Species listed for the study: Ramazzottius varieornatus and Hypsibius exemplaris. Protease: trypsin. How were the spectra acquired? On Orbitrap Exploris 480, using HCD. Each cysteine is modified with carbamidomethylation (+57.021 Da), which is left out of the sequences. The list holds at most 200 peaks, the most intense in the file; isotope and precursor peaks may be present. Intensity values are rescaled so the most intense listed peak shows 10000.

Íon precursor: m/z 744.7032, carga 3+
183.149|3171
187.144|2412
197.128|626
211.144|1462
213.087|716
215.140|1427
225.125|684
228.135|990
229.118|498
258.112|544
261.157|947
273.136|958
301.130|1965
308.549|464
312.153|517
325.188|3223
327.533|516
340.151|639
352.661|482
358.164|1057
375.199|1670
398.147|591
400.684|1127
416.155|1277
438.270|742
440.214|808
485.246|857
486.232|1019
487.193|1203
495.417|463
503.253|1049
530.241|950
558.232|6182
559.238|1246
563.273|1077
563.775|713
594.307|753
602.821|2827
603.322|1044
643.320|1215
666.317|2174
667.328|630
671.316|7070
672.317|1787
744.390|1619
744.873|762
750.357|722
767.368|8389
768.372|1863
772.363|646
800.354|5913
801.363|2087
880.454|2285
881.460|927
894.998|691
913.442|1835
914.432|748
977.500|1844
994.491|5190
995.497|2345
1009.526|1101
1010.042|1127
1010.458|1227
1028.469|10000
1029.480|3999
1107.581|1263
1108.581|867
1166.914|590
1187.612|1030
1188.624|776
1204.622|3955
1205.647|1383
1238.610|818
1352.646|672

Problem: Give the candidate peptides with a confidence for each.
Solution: {"HYDAAIELDPLNITYQNNK": "high, 99%"}

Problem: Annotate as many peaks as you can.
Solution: 261.157 is y(2); 375.199 is y(3); 503.253 is y(4); 666.317 is y(5); 767.368 is y(6); 880.454 is y(7); 994.491 is y(8); 1107.581 is y(9); 1204.622 is y(10); 602.821 is y(10)++; 301.130 is b(2); 416.155 is b(3); 487.193 is b(4); 558.232 is b(5); 671.316 is b(6); 800.354 is b(7); 400.684 is b(7)++; 913.442 is b(8); 1028.469 is b(9); 1238.610 is b(11); 1352.646 is b(12); 485.246 is y(4)-H2O; 486.232 is y(4)-NH3; 1187.612 is y(10)-NH3; 594.307 is y(10)-NH3++; 398.147 is b(3)-H2O; 1010.458 is b(9)-H2O; 273.136 is a(2); 643.320 is a(6); 772.363 is a(7); 183.149 is int. PL-CO; 187.144 is int. IT-CO; 197.128 is int. IT-H2O; 211.144 is int. PL; 213.087 is int. DP; 215.140 is int. IT; 228.135 is int. LN; 229.118 is int. LD; 325.188 is int. PLN; 438.270 is int. PLNI; 440.214 is int. DPLN; 559.238 is b(5) 13C; 603.322 is y(10)++ 13C; 672.317 is b(6) 13C; 768.372 is y(6) 13C; 801.363 is b(7) 13C; 881.460 is y(7) 13C; 995.497 is y(8) 13C; 1029.480 is b(9) 13C; 1108.581 is y(9) 13C; 1188.624 is y(10)-NH3 13C

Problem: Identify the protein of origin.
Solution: Stress-induced-phosphoprotein 1 (RvY_09534-1, A0A1D1V9N3, Ramazzottius varieornatus), residues 280 to 298.

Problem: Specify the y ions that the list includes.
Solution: y2, y3, y4, y5, y6, y7, y8, y9 and y10.